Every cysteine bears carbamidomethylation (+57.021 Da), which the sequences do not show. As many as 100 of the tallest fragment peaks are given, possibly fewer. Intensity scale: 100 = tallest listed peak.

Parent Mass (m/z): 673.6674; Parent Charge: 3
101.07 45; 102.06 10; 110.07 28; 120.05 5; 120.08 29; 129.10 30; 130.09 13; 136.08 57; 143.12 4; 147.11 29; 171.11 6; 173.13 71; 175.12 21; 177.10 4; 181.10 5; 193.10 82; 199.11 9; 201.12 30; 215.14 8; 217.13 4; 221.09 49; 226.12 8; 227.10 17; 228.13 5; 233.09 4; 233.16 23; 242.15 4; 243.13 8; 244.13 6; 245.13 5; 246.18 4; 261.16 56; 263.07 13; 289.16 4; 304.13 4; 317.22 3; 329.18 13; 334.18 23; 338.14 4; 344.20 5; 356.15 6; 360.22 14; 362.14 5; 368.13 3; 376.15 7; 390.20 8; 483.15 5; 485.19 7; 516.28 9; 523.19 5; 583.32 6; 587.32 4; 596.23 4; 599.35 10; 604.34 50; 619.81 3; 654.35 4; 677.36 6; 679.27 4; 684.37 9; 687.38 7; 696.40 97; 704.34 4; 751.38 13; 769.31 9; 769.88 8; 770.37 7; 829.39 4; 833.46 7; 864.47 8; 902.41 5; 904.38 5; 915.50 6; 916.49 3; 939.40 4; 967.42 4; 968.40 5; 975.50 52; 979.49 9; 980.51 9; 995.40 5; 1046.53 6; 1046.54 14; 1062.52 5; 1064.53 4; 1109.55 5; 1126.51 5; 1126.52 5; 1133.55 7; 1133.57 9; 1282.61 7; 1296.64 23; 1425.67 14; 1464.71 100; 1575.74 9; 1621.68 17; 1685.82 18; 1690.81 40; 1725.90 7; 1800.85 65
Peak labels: y1 +K at 147.11; y2 +V at 246.18; y3 +A at 317.22; y5 +HE at 583.32; y6 +A at 654.35; y9 +PSH at 975.50; y10 +A at 1046.54; y11 +S at 1133.57; y12 +Y at 1296.64; y13 +E at 1425.67; y14++ +L at 769.88; y15 +F at 1685.82; b2 +GY at 221.09; b3 +I at 334.18; y1-H2O at 129.10; y1-NH3 at 130.09; y13-H2O++ at 704.34; a2 at 193.10; internal FLE at 390.20; immonium E at 102.06; immonium H at 110.07; immonium F at 120.08; immonium Y at 136.08
Proposed peptide: GYIFLEYSAPSHAHEAVK
Confidence: 99%
Calculated mass: 2017.9898 Da; Backbone bonds with an ion: 13 of 17; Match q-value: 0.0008; Source protein: Eukaryotic translation initiation factor 3 subunit B (eif3ba, X1WET9); Species: Danio rerio; Measured neutral mass: 2017.980 Da; Order taken from the database: G1-Y2, P10-H12, H14-E15

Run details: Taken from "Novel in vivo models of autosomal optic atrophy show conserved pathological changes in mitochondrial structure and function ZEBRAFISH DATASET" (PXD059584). Derived from Danio rerio. The study tests how loss of Opa1, the gene behind autosomal optic atrophy, affects mitochondrial proteins in vivo, using zebrafish opa1 crispant larvae. Heads of opa1 crispant and buffer-injected control larvae at about 123 hours post fertilisation were compared by label-free proteomics. Sample conditions: material: larval heads. Proteins were cut into peptides with trypsin. Measurements were performed with Q Exactive as the instrument. Fragments with a clear isotope pattern were recalculated as singly charged ions.